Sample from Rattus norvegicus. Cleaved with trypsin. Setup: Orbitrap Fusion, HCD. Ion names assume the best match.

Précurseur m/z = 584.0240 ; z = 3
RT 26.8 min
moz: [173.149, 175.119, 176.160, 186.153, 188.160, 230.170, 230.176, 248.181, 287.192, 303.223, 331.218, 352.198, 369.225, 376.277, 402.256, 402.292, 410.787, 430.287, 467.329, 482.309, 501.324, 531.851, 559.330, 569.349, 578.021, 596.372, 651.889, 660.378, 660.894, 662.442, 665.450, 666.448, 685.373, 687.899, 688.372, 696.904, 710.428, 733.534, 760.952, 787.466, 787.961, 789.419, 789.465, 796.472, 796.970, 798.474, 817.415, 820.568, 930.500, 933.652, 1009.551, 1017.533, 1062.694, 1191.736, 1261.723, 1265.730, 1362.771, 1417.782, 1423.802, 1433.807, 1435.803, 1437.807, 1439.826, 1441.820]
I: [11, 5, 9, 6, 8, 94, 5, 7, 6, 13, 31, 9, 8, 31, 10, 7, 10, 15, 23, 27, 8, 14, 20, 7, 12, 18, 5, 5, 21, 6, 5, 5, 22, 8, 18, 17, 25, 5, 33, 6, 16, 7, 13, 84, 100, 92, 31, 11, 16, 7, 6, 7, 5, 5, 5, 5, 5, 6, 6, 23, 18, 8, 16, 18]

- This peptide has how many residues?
  9 amino acid residues.

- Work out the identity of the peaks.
  * 376.277 = y1 +K[+229.1629]
* 733.534 = y2 +K[+229.1629]
* 820.568 = y3 +S
* 410.787 = y3 2+
* 933.652 = y4 +L
* 467.329 = y4 2+
* 1062.694 = y5 +E
* 531.851 = y5 2+
* 1191.736 = y6 +E
* 596.372 = y6 2+
* 660.894 = y7 2+ +E
* 710.428 = y8 2+ +V
* 331.218 = b1 +[+229.1629]-T
* 430.287 = b2 +V
* 559.330 = b3 +E
* 688.372 = b4 +E
* 817.415 = b5 +E
* 930.500 = b6 +L
* 1017.533 = b7 +S
* 687.899 = b8 2+ +K[+229.1629]
* 651.889 = y7-H2O 2+
* 303.223 = a1
* 402.292 = a2
* 660.378 = a4
* 789.419 = a5
* 578.021 = precursor-H2O 3+
* 230.170 = tag ion

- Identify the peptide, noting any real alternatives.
  #1 [+229.1629]-TVEEELSK[+229.1629]K[+229.1629]	99%

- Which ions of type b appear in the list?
  b1, b2, b3, b4, b5, b6, b7 and b8.

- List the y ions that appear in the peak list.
  y1, y2, y3, y4, y5, y6, y7 and y8.

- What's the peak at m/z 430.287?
  The ion b2 gives the peak at m/z 430.287; it corresponds to the first 2 residues (TV), charge 1+.